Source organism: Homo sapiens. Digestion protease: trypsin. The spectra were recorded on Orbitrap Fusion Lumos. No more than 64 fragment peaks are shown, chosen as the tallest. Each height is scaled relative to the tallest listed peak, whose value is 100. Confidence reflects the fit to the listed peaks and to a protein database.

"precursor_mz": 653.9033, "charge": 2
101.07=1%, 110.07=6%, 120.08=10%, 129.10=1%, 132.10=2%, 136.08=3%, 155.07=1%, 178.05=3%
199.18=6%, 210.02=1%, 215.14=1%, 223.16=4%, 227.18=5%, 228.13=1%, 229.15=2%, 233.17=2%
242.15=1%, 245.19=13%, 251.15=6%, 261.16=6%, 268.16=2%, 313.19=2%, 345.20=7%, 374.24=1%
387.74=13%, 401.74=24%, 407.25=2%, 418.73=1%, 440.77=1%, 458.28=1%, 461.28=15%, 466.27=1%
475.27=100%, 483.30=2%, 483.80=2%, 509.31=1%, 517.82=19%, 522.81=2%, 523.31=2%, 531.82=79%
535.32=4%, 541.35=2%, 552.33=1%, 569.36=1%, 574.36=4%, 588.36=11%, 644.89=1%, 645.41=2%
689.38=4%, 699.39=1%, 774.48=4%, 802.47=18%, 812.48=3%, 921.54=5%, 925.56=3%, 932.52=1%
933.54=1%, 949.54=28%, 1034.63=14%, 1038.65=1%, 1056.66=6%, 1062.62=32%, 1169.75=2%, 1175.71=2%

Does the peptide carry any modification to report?
Nope.

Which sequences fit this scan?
{"HLRQPGIFLIL": 0.99}

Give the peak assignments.
y1 132.10 | y2 245.19 | y9 1056.66 | y10 1169.75 | b2 251.15 | b3 407.25 | b4 535.32 | b6 689.38 | b6 2+ 345.20 | b7 802.47 | b7 2+ 401.74 | b8 949.54 | b8 2+ 475.27 | b9 1062.62 | b9 2+ 531.82 | b10 1175.71 | b10 2+ 588.36 | y2-H2O 227.18 | b8-NH3 932.52 | b8-H2O 2+ 466.27 | b9-H2O 2+ 522.81 | a2 223.16 | a7 774.48 | a8 921.54 | a9 1034.63 | int. IF-CO 233.17 | int. IF 261.16 | int. PGI 268.16 | int. IFL 374.24 | Q immonium 101.07 | H immonium 110.07 | F immonium 120.08 | b9-H2O 2+ isotope 523.31

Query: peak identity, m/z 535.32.
m/z 535.32 = b4; the first 4 residues (HLRQ), charge 1+.

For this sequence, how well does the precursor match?
Calculated m/z 653.9033 implies an error of -0.1 ppm.

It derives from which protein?
PIK3R3 upstream open reading frame protein (P3R3URF, A0A087WWA1), residues 85 to 95.

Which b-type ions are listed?
b2, b3, b4, b6, b7, b8, b9 and b10.